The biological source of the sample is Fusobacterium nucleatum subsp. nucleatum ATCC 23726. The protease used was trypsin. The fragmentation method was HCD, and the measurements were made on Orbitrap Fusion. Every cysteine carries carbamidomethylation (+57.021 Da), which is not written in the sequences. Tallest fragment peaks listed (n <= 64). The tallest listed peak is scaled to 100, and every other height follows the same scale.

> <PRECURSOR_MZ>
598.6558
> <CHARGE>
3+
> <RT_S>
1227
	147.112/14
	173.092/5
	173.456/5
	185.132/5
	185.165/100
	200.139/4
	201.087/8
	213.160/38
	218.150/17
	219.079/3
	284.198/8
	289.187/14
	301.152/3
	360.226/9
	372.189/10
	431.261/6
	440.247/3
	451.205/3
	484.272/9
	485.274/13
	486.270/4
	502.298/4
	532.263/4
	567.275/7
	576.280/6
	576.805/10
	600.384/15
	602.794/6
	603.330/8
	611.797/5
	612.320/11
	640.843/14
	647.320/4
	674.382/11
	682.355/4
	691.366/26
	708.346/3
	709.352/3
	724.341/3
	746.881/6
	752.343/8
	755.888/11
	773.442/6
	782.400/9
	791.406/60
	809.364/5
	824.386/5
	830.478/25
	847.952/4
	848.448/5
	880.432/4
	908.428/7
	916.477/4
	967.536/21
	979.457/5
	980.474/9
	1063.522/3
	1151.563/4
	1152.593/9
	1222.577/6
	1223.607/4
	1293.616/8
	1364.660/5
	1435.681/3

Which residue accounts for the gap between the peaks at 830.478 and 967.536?
Subtraction gives 137.058, which matches the residue mass of histidine (H) (137.059).

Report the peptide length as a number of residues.
Number of residues: 20.

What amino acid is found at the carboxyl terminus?
Residue: lysine (K).

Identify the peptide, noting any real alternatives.
1) VIAETGAGQHGVATAAAAAK, 0.99

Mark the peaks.
147.11 is y1, 173.09 is int(AT), 185.17 is a2, 200.14 is y2-H2O, 201.09 is int(AE), 213.16 is b2, 218.15 is y2, 284.20 is b3, 289.19 is y3, 360.23 is y4, 431.26 is y5, 484.27 is y11(2+), 485.27 is y6-NH3, 502.30 is y6, 576.81 is y13(2+), 603.33 is y14-H2O(2+), 612.32 is y14(2+), 640.84 is y15(2+), 674.38 is y8, 682.36 is b15(2+), 691.37 is y16(2+), 709.35 is b16-NH3(2+), 746.88 is y17-H2O(2+), 755.89 is y17(2+), 773.44 is y9, 782.40 is y18-H2O(2+), 791.41 is y18(2+), 830.48 is y10, 847.95 is y19(2+), 848.45 is y19(2+) M+1, 967.54 is y11